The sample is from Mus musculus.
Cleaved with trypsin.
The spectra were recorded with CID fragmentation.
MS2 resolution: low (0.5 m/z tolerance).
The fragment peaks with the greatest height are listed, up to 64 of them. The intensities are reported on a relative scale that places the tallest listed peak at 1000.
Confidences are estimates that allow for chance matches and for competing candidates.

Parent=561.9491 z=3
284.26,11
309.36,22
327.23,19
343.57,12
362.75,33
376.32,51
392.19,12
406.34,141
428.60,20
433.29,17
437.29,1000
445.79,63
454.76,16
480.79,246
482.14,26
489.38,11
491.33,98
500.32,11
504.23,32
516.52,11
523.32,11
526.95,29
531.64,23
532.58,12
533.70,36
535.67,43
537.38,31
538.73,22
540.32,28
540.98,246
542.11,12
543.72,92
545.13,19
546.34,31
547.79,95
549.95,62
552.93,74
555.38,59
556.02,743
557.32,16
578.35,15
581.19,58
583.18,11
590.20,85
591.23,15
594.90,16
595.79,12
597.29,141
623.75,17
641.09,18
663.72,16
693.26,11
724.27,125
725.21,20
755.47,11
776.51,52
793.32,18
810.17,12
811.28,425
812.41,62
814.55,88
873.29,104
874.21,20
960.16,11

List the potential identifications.
[TMT6plex]-YYPASPWVDNSR
Confidence: very strong

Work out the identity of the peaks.
491.33 y4, 590.20 y5, 873.29 y7, 437.29 y7^2, 480.79 y8^2, 724.27 b4, 811.28 b5, 406.34 b5^2, 547.79 b7^2, 597.29 b8^2, 445.79 b6-H2O^2, 538.73 b7-H2O^2, 591.23 y5 13C, 725.21 b4 13C, 812.41 b5 13C, 874.21 y7 13C

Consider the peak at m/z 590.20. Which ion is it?
For m/z 590.20, the assignment is y5: the last 5 residues (VDNSR), charge 1+.

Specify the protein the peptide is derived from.
Voltage-dependent calcium channel subunit alpha-2/delta-1 (Cacna2d1, O08532), residues 217 to 228.

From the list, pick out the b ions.
b4, b5, b7 and b8.